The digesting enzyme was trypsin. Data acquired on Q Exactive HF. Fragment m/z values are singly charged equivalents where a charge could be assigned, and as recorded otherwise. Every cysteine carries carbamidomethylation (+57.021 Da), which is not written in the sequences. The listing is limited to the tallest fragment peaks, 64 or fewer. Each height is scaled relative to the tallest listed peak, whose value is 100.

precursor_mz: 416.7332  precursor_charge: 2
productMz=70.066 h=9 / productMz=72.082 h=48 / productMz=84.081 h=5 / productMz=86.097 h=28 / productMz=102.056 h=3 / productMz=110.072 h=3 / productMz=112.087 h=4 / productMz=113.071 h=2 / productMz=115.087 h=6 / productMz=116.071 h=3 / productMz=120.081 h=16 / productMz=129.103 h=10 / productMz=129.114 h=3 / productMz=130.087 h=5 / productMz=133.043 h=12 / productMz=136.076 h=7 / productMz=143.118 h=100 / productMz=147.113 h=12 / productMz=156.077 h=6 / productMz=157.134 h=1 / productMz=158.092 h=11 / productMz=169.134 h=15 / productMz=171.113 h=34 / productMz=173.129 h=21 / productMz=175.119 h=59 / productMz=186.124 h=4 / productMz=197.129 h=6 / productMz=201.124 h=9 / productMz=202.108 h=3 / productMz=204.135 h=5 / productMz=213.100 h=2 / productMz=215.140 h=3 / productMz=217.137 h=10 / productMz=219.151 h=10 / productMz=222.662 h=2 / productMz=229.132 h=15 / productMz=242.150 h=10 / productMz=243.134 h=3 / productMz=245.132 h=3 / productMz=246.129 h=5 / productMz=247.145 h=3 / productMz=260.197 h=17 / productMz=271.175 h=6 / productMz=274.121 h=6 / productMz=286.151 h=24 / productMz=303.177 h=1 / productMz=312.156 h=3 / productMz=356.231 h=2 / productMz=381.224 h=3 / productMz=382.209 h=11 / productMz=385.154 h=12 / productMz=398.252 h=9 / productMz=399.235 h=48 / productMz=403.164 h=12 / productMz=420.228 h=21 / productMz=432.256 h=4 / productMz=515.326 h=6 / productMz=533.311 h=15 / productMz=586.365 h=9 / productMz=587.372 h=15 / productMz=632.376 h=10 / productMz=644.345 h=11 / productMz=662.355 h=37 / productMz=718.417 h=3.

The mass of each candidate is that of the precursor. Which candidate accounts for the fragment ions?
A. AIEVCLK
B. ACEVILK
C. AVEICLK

AVEICLK, option C. b and y ions matched in the spectrum: 3 for A, 2 for B and 6 for C.

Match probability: 0.99
Annotation: imm. V (72.082); imm. K-NH3 (84.081); imm. L/I (86.097); imm. E (102.056); y1-H2O (129.103); y1-NH3 (130.087); imm. C(cam) (133.043); a2 (143.118); y1 (147.113); b2 (171.113); internal EI-CO (215.140); internal EI (243.134); internal IC-CO (246.129); y2 (260.197); internal IC (274.121); internal EIC-H2O (385.154); internal EIC (403.164); y3 (420.228); y4 (533.311); y5-H2O (644.345); y5 (662.355)